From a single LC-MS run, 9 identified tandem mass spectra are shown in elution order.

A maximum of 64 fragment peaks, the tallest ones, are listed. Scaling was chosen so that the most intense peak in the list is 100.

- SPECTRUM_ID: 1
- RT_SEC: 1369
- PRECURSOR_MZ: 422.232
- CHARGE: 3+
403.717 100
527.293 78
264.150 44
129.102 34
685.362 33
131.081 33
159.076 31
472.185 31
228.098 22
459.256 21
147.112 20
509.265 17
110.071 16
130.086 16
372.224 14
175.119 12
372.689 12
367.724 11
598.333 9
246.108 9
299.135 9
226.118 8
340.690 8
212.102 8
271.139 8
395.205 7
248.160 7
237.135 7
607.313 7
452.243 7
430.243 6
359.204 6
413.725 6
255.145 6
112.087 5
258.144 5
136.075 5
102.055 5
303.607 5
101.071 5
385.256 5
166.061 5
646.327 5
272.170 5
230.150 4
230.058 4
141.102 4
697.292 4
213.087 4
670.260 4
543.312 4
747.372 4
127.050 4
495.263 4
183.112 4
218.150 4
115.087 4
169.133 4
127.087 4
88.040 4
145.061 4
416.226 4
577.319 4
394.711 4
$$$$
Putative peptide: RRPPSPDPNTK
Confidence: 90%
Monoisotopic mass: 1263.6684 Da
Bond coverage: 4 of 10
Observed mass: 1263.674 Da
Interpreted peaks: {"147.112": "y1", "248.160": "y2", "459.256": "y4", "403.717": "b7^2+", "452.243": "b8^2+", "509.265": "b9^2+", "129.102": "y1-18", "130.086": "y1-17", "230.150": "y2-18", "577.319": "b5-17", "394.711": "b7-18^2+", "395.205": "b7-17^2+", "416.226": "precursor-18^3+", "88.040": "imm(D)", "112.087": "imm(R-17)"}
Further peaks fit a co-eluting peptide: SASAPASPR, 2+, precursor 422.22. Ions: b2 159.076, y1 175.119, b3 246.108, y2 272.170, y3 359.204, y4 430.243, y5 527.293, y6 598.333, y7 685.362

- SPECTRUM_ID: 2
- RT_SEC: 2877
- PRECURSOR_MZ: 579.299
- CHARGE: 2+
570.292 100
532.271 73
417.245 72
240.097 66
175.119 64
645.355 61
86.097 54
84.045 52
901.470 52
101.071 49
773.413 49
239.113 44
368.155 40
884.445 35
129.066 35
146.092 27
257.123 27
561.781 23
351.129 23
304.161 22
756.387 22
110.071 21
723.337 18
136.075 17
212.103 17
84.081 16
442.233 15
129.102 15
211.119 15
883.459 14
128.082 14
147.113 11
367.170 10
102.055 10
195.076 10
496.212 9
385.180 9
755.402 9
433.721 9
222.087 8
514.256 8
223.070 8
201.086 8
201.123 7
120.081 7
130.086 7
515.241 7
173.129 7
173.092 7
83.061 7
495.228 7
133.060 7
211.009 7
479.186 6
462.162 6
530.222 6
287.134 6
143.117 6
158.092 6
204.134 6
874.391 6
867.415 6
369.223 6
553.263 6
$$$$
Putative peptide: QQQQLDLER
Confidence: 99%
Monoisotopic mass: 1156.5836 Da
Bond coverage: 7 of 8
Observed mass: 1156.583 Da
Interpreted peaks: {"175.119": "y1", "304.161": "y2", "417.245": "y3", "532.271": "y4", "645.355": "y5", "773.413": "y6", "901.470": "y7", "257.123": "b2", "385.180": "b3", "158.092": "y1-17", "287.134": "y2-17", "514.256": "y4-18", "515.241": "y4-17", "755.402": "y6-18", "756.387": "y6-17", "883.459": "y7-18", "884.445": "y7-17", "442.233": "y7-18^2+", "239.113": "b2-18", "240.097": "b2-17", "367.170": "b3-18", "368.155": "b3-17", "495.228": "b4-18", "496.212": "b4-17", "723.337": "b6-18", "101.071": "a1", "570.292": "precursor-18^2+", "84.045": "imm(E-18)", "86.097": "imm(L/I)", "102.055": "imm(E)"}

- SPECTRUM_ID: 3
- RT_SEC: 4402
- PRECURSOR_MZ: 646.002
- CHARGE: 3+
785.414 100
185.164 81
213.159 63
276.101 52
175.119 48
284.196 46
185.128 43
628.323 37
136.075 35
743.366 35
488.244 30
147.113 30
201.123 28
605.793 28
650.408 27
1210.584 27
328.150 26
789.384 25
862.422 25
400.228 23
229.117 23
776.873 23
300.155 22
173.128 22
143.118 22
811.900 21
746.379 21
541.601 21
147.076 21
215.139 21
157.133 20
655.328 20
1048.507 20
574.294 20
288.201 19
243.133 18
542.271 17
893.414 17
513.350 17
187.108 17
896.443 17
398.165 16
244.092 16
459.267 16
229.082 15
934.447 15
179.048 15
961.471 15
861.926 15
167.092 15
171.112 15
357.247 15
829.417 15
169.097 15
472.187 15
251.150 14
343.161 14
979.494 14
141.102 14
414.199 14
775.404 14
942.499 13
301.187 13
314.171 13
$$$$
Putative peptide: LSLHSLC(cam)SC(cam)DIHRPLK
Confidence: 90%
Monoisotopic mass: 1934.9819 Da
Bond coverage: 7 of 15
Observed mass: 1934.984 Da
Interpreted peaks: {"147.113": "y1", "357.247": "y3", "513.350": "y4", "650.408": "y5", "743.366": "y12^2+", "811.900": "y13^2+", "541.601": "y13^3+", "201.123": "b2", "173.128": "a2"}

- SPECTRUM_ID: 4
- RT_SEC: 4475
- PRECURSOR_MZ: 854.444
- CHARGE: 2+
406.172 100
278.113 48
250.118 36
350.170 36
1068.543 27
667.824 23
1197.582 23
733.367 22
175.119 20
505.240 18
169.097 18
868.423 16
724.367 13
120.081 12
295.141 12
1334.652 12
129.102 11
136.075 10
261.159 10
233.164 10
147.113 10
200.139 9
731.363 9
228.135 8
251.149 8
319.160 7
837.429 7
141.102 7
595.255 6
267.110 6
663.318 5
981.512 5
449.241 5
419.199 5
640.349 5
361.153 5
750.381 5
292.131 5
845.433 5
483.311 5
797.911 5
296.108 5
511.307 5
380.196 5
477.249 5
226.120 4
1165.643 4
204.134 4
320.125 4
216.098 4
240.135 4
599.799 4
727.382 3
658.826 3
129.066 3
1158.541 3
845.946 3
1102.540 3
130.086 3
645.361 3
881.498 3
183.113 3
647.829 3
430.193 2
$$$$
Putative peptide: LFLHESIHNEVVDR
Confidence: 99%
Monoisotopic mass: 1706.8740 Da
Bond coverage: 9 of 13
Observed mass: 1706.873 Da
Interpreted peaks: {"175.119": "y1", "731.363": "y6", "868.423": "y7", "981.512": "y8", "1068.543": "y9", "1197.582": "y10", "1334.652": "y11", "667.824": "y11^2+", "724.367": "y12^2+", "797.911": "y13^2+", "261.159": "b2", "511.307": "b4", "640.349": "b5", "727.382": "b6", "658.826": "y11-18^2+", "233.164": "a2", "483.311": "a4", "845.433": "precursor-18^2+", "845.946": "precursor-17^2+", "120.081": "imm(F)"}

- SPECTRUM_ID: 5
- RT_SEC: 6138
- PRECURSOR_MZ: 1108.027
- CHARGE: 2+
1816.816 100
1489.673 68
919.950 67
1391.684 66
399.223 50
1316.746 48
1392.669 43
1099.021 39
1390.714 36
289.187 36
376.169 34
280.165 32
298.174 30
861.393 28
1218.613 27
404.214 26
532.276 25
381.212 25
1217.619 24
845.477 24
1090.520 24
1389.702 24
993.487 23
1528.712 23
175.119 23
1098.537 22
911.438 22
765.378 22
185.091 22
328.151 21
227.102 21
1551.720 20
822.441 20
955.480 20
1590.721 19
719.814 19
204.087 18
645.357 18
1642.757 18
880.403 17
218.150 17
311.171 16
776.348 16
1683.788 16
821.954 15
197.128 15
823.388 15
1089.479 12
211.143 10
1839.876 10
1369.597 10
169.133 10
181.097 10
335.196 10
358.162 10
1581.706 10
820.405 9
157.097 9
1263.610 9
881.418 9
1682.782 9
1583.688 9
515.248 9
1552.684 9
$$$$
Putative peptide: MPFPVNHGASSEDSLLQDAAK isolated at M+1
Confidence: 90%
Monoisotopic mass: 2213.0423 Da
Bond coverage: 13 of 20
Observed mass: 2214.039 Da (M+1 peak)
Interpreted peaks: {"218.150": "y2", "289.187": "y3", "404.214": "y4", "532.276": "y5", "645.357": "y6", "845.477": "y8", "1263.610": "y12", "1391.684": "y14", "1528.712": "y15", "1642.757": "y16", "919.950": "y18^2+", "993.487": "y19^2+", "376.169": "b3", "823.388": "b7", "880.403": "b8", "1369.597": "b13", "1682.782": "b16", "515.248": "y5-17", "911.438": "y18-17^2+", "358.162": "b3-18", "719.814": "b14-18^2+", "1551.720": "b15-18", "1552.684": "b15-17", "776.348": "b15-18^2+", "1098.537": "precursor-18^2+", "1099.021": "precursor-17^2+", "311.171": "internal-PVN", "1683.788": "b16 isotope"}

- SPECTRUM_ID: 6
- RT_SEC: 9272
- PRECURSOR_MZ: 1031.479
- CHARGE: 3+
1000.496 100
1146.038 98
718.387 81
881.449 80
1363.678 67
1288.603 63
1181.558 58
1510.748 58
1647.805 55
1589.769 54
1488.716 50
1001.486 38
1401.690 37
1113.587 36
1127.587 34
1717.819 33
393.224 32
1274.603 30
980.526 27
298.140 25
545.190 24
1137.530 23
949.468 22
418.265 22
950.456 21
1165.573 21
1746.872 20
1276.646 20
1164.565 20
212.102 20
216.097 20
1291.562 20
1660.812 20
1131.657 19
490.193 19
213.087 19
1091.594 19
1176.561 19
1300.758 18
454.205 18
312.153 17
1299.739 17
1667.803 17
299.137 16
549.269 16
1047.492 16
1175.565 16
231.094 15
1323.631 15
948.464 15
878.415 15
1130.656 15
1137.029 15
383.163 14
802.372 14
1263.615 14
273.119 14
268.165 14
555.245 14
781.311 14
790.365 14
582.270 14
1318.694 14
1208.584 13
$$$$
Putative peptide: VTESQWAPTC(cam)ADVHFSYLPLAHMFER
Confidence: 90%
Monoisotopic mass: 3091.4320 Da
Bond coverage: 12 of 25
Observed mass: 3091.415 Da
Interpreted peaks: {"582.270": "y4", "790.365": "y6", "1000.496": "y8", "1113.587": "y9", "1276.646": "y10", "1363.678": "y11", "1510.748": "y12", "1647.805": "y13", "1746.872": "y14", "1146.038": "y19^2+", "1181.558": "y20^2+", "1274.603": "y21^2+", "802.372": "b7", "1137.029": "y19-18^2+", "1137.530": "y19-17^2+", "312.153": "b3-18"}

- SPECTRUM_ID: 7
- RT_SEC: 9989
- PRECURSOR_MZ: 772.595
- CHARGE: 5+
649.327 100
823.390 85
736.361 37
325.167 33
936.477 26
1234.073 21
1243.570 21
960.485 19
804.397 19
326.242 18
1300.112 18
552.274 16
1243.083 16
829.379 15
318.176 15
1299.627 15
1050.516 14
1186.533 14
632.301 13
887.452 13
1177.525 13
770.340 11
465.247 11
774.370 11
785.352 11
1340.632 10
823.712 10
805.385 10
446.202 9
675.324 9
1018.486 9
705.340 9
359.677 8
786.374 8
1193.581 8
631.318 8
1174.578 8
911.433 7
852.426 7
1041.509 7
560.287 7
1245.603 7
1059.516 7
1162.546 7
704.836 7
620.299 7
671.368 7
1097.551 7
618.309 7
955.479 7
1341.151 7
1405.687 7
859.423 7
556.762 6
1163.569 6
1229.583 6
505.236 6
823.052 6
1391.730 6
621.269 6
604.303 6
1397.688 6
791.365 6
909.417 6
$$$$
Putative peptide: LVLPSPLYHC(cam)LGSVGGTMVSMMHGATLLLSSPSFNGK
Confidence: 90%
Monoisotopic mass: 3857.9341 Da
Bond coverage: 9 of 36
Observed mass: 3857.939 Da
Interpreted peaks: {"318.176": "y3", "465.247": "y4", "552.274": "y5", "649.327": "y6", "325.167": "y6^2+", "736.361": "y7", "823.390": "y8", "936.477": "y9", "326.242": "b3", "1405.687": "b27^2+", "631.318": "y6-18", "632.301": "y6-17", "359.677": "y7-18^2+", "805.385": "y8-18", "446.202": "internal-PSFN"}

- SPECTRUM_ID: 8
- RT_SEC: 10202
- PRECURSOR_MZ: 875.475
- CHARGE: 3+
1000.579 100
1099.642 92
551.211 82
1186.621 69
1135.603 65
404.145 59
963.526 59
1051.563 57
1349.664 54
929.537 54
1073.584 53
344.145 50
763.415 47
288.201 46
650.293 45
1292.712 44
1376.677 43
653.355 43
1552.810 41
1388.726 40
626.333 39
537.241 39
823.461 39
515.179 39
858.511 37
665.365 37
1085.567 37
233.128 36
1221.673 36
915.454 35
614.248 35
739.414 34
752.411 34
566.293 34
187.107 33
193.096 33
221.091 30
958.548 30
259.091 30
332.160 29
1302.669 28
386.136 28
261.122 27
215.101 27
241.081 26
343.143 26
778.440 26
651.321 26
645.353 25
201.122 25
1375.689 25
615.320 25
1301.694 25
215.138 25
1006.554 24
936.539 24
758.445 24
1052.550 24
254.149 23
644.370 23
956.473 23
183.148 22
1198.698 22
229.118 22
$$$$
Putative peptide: GYIPNMLGIIPYAGIDLAVYETLK
Confidence: 90%
Monoisotopic mass: 2623.3971 Da
Bond coverage: 9 of 23
Observed mass: 2623.403 Da
Interpreted peaks: {"653.355": "y5", "752.411": "y6", "823.461": "y7", "936.539": "y8", "1051.563": "y9", "1221.673": "y11", "1292.712": "y12", "1552.810": "y14", "221.091": "b2", "193.096": "a2"}

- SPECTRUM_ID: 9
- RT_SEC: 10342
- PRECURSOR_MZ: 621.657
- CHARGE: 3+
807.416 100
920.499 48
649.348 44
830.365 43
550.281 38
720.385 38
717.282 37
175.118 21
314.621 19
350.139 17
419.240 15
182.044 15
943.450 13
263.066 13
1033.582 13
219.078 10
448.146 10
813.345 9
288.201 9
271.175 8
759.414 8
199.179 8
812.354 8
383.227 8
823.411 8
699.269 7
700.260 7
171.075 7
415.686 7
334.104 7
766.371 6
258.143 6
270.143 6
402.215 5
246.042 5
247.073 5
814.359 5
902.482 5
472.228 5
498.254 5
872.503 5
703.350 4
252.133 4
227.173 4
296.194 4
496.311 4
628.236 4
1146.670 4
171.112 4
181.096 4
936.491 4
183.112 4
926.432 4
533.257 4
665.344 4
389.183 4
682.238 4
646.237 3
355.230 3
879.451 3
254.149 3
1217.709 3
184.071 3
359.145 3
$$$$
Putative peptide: DM(ox)ANPTALLLSAVMMLR
Confidence: 99%
Monoisotopic mass: 1861.9464 Da
Bond coverage: 14 of 16
Observed mass: 1861.949 Da
Interpreted peaks: {"175.118": "y1", "288.201": "y2", "419.240": "y3", "550.281": "y4", "649.348": "y5", "720.385": "y6", "807.416": "y7", "920.499": "y8", "1033.582": "y9", "1146.670": "y10", "1217.709": "y11", "263.066": "b2", "334.104": "b3", "448.146": "b4", "717.282": "b7", "830.365": "b8", "943.450": "b9", "271.175": "y2-17", "402.215": "y3-17", "533.257": "y4-17", "902.482": "y8-18", "628.236": "b6-18", "699.269": "b7-18", "700.260": "b7-17", "766.371": "b8-64", "812.354": "b8-18", "813.345": "b8-17", "879.451": "b9-64", "171.112": "internal-AV", "199.179": "internal-LL-28", "219.078": "internal-M(ox)A", "227.173": "internal-LL", "252.133": "internal-PTA-18", "258.143": "internal-SAV", "270.143": "internal-PTA", "383.227": "internal-PTAL", "389.183": "internal-SAVM", "496.311": "internal-PTALL"}

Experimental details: The material is from Mus musculus. Sample details: genotype: wild type. Protease for the digest: trypsin. The measurements used Q Exactive Plus as the mass spectrometer and HCD for fragmentation.